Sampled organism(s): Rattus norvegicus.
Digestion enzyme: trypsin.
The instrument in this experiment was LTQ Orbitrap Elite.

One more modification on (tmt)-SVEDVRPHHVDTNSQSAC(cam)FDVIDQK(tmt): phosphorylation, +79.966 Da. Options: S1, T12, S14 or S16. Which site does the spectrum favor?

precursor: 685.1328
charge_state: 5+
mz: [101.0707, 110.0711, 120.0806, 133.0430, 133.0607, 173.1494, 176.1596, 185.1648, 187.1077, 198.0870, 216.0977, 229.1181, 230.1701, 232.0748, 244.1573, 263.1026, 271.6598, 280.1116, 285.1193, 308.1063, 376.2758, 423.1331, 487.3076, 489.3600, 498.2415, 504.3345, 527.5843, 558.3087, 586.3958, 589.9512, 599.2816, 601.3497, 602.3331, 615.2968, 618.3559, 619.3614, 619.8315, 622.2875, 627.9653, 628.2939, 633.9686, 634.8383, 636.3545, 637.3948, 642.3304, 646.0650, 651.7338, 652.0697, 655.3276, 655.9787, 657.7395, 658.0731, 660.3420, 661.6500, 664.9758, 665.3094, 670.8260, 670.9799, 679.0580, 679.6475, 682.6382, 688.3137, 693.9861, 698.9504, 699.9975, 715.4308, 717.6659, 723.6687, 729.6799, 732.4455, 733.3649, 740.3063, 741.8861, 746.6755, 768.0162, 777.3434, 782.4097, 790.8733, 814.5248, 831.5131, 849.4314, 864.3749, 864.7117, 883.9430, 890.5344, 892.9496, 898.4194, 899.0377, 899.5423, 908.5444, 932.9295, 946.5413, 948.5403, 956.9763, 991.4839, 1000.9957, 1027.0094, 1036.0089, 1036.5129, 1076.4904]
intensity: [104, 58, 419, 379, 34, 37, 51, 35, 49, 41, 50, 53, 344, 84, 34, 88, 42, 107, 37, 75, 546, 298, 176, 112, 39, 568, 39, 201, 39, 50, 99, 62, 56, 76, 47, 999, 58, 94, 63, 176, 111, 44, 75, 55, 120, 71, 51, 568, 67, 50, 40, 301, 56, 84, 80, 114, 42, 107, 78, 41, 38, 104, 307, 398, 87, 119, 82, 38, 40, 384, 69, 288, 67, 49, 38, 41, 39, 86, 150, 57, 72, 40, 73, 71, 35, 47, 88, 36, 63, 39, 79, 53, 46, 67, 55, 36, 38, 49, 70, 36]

A modification at S1 accounts for b8++ at 615.2968, b4 at 740.3063 and b11++ at 790.8733, whereas one at T12 does not. It is S1, and not S14, that fits b13+++ at 599.2816, b4 at 740.3063 and b13++ at 898.4194. The modification must be on S1, not on S16, to fit b14+++ at 628.2939, b15+++ at 670.9799 and b4 at 740.3063. (tmt)-S(ph)VEDVRPHHVDTNSQSAC(cam)FDVIDQK(tmt), modified at S1.

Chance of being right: 99%
What each peak is:
immonium Q 101.0707
immonium H 110.0711
immonium F 120.0806
immonium C(cam) 133.0430
internal TN-H2O 198.0870
internal TN 216.0977
internal VE 229.1181
tag ion 230.1701
internal AC(cam) 232.0748
y2-NH3++ 244.1573
internal FD 263.1026
internal C(cam)F-CO 280.1116
internal C(cam)F 308.1063
y1 376.2758
internal C(cam)FD 423.1331
y2-NH3 487.3076
b6++ 498.2415
y2 504.3345
b11+++ 527.5843
b13+++ 599.2816
y3-H2O 601.3497
y3-NH3 602.3331
b8++ 615.2968
y3 619.3614
b14+++ 628.2939
b9-H3PO4++ 634.8383
b4-H3PO4 642.3304
b15+++ 670.9799
b17+++ 723.6687
y4 732.4455
b10++ 733.3649
b4 740.3063
b11-H3PO4++ 741.8861
b11++ 790.8733
y5 831.5131
b13-H3PO4++ 849.4314
b20+++ 864.3749
b20+++ iso1 864.7117
b14-H3PO4++ 892.9496
b13++ 898.4194
b14-H2O++ 932.9295
y6 946.5413
b15-H3PO4++ 956.9763
b17-H3PO4++ 1036.0089
b17-H3PO4++ iso1 1036.5129
b17-NH3++ 1076.4904